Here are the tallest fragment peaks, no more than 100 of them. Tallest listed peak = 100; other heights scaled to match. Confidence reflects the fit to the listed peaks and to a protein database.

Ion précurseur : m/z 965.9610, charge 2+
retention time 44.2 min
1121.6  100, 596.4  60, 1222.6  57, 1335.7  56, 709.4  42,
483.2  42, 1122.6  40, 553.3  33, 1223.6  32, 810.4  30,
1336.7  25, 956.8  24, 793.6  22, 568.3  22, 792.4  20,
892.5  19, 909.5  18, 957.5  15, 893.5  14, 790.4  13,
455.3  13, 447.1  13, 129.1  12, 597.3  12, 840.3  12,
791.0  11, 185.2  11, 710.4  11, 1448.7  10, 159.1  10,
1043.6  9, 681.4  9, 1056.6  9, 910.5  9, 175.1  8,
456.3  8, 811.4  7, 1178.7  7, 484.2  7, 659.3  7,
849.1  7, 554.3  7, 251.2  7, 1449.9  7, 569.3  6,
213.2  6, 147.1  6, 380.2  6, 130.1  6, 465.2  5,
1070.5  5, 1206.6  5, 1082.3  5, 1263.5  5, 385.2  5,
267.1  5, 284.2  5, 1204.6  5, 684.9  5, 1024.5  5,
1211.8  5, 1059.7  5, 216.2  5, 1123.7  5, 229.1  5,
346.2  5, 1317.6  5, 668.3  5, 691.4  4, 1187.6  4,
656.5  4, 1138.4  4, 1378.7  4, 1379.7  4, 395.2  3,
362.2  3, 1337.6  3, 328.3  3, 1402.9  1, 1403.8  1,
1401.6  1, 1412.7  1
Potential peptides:
- SEEHLLTPDQLDGTGYR, confident
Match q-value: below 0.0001
Taxon: Mus musculus
Measured neutral mass: 1929.907 Da
Order not shown by the fragments: S1-E3, Q10-L11, G13-T14, G15-Y16
Peak labels: 175.1 is y1, 328.3 is b3-H2O, 346.2 is b3, 395.2 is y3, 455.3 is a4 or y8++, 465.2 is b4-H2O, 483.2 is b4, 484.2 is b4 isotope, 553.3 is y5, 554.3 is y5 isotope, 568.3 is a5, 596.4 is b5, 597.3 is b5 isotope, 668.3 is y6, 681.4 is a6, 691.4 is b6-H2O, 709.4 is b6, 710.4 is b6 isotope, 792.4 is b7-H2O, 793.6 is y14++, 810.4 is b7, 811.4 is b7 isotope, 892.5 is y8-NH3, 893.5 is y8-NH3 isotope, 909.5 is y8, 910.5 is y8 isotope, 956.8 is p-H2O++, 1024.5 is y9, 1121.6 is y10, 1122.6 is y10 isotope, 1204.6 is y11-H2O, 1222.6 is y11, 1223.6 is y11 isotope, 1263.5 is b11, 1317.6 is y12-H2O, 1335.7 is y12, 1336.7 is y12 isotope, 1378.7 is b12, 1379.7 is b12 isotope, 1448.7 is y13, 1449.9 is y13 isotope

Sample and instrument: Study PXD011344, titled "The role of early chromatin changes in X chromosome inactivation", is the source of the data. The sample was obtained from Mus musculus. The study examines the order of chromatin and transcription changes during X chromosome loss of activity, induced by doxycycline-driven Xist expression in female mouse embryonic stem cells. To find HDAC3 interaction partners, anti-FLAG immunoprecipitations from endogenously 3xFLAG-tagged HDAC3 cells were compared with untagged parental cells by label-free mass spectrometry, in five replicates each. Sample details: strain: TX1072 female embryonic stem cell line or derived clone; material: embryonic stem cell nuclear extract; extract: anti-FLAG immunoprecipitation, on-bead digest. Digested with trypsin. The instrument was Orbitrap Fusion, and the fragmentation method was HCD. Fragments were measured at unit resolution, so match them within 0.5 m/z.